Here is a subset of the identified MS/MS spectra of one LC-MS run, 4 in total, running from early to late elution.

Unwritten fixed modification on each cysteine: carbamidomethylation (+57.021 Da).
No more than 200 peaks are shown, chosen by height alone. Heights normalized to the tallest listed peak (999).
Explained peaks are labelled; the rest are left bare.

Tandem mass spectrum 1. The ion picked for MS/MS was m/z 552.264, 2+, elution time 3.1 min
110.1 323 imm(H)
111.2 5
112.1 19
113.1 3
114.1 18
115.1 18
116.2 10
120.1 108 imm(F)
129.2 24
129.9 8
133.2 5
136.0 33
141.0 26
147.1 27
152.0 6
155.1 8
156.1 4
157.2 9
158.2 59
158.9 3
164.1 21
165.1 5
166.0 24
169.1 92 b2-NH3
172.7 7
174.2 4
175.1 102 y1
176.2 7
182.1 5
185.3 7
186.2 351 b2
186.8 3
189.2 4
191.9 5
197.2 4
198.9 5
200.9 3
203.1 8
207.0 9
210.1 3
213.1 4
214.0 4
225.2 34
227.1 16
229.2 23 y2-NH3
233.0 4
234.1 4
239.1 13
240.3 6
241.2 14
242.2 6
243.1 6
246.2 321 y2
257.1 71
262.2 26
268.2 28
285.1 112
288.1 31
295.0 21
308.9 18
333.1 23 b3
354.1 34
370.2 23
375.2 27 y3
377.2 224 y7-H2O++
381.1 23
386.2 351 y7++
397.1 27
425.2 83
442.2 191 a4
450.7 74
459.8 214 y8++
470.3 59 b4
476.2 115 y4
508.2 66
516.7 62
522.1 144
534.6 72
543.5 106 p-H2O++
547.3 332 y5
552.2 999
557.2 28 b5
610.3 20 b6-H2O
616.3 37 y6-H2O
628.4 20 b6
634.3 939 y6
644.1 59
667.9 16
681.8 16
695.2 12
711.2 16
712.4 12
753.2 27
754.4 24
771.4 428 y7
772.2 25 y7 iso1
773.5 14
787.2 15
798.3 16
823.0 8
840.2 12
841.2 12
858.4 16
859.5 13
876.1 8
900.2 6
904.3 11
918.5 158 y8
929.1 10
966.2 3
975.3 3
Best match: ANFHSATEAR (99%)

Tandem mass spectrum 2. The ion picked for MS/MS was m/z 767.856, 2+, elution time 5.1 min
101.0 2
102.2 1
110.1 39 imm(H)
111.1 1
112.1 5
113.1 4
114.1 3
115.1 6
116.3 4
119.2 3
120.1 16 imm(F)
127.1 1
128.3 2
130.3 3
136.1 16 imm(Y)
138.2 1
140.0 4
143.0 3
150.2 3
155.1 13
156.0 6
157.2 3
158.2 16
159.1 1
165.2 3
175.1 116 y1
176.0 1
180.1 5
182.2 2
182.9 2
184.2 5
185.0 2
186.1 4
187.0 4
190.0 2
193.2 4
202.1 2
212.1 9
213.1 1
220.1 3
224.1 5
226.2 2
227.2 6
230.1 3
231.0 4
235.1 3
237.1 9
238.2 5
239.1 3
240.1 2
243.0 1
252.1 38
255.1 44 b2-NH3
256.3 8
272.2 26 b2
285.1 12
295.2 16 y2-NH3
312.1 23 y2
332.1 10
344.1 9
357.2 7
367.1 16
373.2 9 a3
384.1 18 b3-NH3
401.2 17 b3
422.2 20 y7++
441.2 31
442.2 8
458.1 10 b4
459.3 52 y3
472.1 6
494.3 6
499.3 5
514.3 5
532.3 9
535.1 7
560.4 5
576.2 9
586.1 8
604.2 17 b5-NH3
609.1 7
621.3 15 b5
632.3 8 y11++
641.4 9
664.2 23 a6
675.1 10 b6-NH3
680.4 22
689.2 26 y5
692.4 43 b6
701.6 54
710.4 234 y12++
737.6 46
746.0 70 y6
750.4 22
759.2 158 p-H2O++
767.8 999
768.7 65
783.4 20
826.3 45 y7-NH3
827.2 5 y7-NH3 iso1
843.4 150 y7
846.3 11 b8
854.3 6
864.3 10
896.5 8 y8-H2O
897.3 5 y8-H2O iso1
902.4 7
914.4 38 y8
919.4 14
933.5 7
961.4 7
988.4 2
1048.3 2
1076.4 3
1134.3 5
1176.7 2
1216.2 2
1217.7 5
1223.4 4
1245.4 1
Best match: DREGYAPGTEFHR (99%)

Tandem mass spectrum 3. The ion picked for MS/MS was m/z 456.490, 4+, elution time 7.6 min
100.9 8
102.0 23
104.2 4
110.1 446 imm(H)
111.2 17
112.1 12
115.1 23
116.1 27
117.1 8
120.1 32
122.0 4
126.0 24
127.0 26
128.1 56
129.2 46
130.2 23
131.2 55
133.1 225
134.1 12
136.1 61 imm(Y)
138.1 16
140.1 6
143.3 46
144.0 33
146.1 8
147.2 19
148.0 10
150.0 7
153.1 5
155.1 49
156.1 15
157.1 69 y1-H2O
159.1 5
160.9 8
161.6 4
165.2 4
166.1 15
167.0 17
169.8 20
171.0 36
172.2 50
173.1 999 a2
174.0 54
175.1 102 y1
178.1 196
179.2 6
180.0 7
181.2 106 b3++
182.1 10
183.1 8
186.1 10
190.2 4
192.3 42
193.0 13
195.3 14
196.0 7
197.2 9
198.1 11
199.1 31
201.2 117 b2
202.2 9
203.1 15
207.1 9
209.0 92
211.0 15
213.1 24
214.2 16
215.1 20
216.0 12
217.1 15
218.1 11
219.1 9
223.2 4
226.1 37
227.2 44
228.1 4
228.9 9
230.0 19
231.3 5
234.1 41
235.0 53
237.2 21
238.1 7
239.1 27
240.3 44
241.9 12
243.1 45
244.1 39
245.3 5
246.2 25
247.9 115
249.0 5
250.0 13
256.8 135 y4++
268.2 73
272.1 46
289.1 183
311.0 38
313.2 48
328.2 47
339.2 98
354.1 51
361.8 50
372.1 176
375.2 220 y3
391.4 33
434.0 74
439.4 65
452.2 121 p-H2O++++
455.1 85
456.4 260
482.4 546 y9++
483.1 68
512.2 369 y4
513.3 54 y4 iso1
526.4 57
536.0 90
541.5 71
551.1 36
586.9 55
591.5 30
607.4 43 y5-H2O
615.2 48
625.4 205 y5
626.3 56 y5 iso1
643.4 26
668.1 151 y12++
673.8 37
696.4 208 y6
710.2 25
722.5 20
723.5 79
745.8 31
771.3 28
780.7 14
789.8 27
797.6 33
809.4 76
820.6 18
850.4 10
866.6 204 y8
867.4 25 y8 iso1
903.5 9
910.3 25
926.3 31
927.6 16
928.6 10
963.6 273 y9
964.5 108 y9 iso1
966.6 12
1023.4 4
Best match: SLCQYAHPGLALHTVR (99%)

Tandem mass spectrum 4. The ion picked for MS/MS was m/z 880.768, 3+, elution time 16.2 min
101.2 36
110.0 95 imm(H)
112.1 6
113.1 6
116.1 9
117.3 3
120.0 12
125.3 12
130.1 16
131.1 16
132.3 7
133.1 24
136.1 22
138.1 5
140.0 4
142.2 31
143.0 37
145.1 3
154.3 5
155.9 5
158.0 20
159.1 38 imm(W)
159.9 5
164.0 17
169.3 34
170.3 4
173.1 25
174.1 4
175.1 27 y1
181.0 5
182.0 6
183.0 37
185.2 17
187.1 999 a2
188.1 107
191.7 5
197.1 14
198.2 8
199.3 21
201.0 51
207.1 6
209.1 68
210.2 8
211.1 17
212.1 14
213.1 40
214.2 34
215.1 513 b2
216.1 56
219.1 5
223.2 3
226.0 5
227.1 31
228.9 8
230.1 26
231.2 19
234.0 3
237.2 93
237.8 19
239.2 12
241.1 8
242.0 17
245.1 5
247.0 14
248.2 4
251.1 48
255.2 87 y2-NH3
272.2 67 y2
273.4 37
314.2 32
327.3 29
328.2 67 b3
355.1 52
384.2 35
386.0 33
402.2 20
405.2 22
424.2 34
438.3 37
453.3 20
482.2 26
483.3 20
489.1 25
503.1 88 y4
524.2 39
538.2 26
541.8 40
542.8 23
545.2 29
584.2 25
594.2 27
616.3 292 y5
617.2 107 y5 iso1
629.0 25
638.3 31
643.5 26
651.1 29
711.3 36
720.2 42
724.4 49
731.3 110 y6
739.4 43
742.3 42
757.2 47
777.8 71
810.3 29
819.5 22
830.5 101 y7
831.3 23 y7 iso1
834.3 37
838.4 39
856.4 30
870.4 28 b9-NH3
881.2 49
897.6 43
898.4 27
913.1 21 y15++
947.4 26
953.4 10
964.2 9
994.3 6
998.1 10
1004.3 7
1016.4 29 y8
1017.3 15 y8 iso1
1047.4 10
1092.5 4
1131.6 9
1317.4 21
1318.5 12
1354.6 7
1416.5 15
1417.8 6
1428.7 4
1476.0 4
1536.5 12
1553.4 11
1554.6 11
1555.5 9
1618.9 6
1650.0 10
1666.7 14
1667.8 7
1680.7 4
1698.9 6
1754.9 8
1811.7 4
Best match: TLLSATNDASLHVWDWVDLCAPR (99%)

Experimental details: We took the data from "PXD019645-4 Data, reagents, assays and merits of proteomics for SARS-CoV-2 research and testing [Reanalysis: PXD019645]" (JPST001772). The protein sample was treated with trypsin for digestion. For these measurements the instrument was Orbitrap Fusion Lumos. Low-resolution MS/MS; allow 0.5 m/z on fragment masses.